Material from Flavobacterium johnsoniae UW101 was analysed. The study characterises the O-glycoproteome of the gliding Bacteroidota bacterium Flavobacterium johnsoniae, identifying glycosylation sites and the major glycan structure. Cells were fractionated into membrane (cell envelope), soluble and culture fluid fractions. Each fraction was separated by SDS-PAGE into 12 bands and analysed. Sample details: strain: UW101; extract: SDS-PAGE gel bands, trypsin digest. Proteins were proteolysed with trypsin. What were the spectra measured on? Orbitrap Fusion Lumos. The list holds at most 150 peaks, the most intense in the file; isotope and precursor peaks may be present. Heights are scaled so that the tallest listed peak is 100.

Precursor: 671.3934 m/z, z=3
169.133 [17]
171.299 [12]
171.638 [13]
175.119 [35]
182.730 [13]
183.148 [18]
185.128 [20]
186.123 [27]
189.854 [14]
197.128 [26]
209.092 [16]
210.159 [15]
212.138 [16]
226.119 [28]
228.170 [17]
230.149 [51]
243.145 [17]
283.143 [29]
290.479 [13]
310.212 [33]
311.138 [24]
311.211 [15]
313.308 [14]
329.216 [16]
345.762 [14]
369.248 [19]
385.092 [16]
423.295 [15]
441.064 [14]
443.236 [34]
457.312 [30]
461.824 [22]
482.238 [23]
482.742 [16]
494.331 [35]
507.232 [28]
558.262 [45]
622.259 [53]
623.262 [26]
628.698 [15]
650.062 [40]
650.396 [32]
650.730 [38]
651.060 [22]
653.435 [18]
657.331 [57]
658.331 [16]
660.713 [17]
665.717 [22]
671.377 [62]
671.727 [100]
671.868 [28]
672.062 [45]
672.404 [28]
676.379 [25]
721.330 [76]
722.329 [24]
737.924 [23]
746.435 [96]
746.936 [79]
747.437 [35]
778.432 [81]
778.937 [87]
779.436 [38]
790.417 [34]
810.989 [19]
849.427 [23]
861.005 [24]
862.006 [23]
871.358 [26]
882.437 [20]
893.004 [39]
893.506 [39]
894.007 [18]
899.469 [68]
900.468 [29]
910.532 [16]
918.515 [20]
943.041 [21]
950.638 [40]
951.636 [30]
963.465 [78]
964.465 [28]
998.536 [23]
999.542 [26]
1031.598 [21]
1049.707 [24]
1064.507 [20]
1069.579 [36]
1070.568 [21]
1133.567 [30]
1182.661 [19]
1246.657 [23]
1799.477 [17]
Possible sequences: {"KVTKPVLLAVNKVDNAM(ox)R": "99%"}
PTMs: oxidation on M17
Precursor mass error: -1.4 ppm
Intensity explained: 64%
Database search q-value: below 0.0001
From protein: GTPase Der (der, A5FIR0)
Location: 110-127
Measured neutral mass: 2011.158 Da
Matched peaks: {"175.12": "y1", "210.16": "b2-H2O", "228.17": "b2", "310.21": "int(PVL)", "311.21": "b3-H2O", "329.22": "b3", "423.30": "int(PVLL)", "443.24": "y4-CH4SO", "457.31": "b4", "482.24": "y8(2+)", "482.74": "y8(2+) isotope", "494.33": "int(PVLLA)", "507.23": "y4", "558.26": "y5-CH4SO", "622.26": "y5", "623.26": "y5 isotope", "628.70": "y17(3+)", "650.06": "prec-CH4SO(3+)", "650.40": "prec-CH4SO(3+) isotope", "650.73": "prec-CH4SO(3+) 2nd isotope", "651.06": "prec-CH4SO(3+) 3rd isotope", "653.44": "b6", "657.33": "y6-CH4SO", "658.33": "y6-CH4SO isotope", "665.72": "prec-NH3(3+)", "721.33": "y6", "722.33": "y6 isotope", "746.44": "y14-CH4SO(2+)", "746.94": "y14-CH4SO(2+) isotope", "747.44": "y14-CH4SO(2+) 2nd isotope", "778.43": "y14(2+)", "778.94": "y14(2+) isotope", "779.44": "y14(2+) 2nd isotope", "849.43": "y7", "861.01": "y16-CH4SO(2+)", "893.00": "y16(2+)", "893.51": "y16(2+) isotope", "894.01": "y16(2+) 2nd isotope", "899.47": "y8-CH4SO", "900.47": "y8-CH4SO isotope", "910.53": "b17-H2O(2+)", "950.64": "b9", "951.64": "b9 isotope", "963.47": "y8", "964.47": "y8 isotope", "998.54": "y9-CH4SO", "999.54": "y9-CH4SO isotope", "1049.71": "b10", "1069.58": "y10-CH4SO", "1133.57": "y10", "1182.66": "y11-CH4SO", "1246.66": "y11"}
Probably co-isolated: YFIKNPEKFR, charge 2, m/z 671.37; its peaks: b2 311.14, y5 676.38, y6 790.42, y7 918.52, y8 1031.60